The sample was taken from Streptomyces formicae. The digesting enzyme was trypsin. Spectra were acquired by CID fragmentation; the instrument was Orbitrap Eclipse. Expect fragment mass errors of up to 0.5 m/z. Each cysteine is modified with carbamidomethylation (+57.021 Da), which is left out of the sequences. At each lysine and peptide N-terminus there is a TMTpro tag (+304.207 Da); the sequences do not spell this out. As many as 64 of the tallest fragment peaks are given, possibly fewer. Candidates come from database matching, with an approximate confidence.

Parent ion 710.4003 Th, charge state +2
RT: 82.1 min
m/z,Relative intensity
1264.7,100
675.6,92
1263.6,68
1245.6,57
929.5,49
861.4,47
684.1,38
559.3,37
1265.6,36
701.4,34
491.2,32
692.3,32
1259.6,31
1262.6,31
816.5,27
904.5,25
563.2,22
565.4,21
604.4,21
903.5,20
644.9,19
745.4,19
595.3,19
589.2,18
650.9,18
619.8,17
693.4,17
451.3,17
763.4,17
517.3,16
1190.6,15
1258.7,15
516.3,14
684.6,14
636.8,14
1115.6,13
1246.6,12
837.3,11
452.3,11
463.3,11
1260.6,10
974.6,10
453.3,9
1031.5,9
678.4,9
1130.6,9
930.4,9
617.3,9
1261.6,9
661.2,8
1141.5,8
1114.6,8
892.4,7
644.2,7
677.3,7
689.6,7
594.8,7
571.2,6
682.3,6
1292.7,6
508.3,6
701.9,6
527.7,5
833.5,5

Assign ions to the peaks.
b3: 675.6
b9: 1245.6
y9: 929.5
b5: 861.4
y5: 559.3
precursor-H2O++: 701.4
b1: 491.2
y8: 816.5
b2: 604.4
y7: 745.4
b9 13C: 1246.6
a1: 463.3
b6: 974.6
b7: 1031.5
b8: 1130.6
y9 13C: 930.4
a5: 833.5

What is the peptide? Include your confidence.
{"WLAGELGVDR": "confident"}

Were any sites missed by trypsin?
No missed cleavages.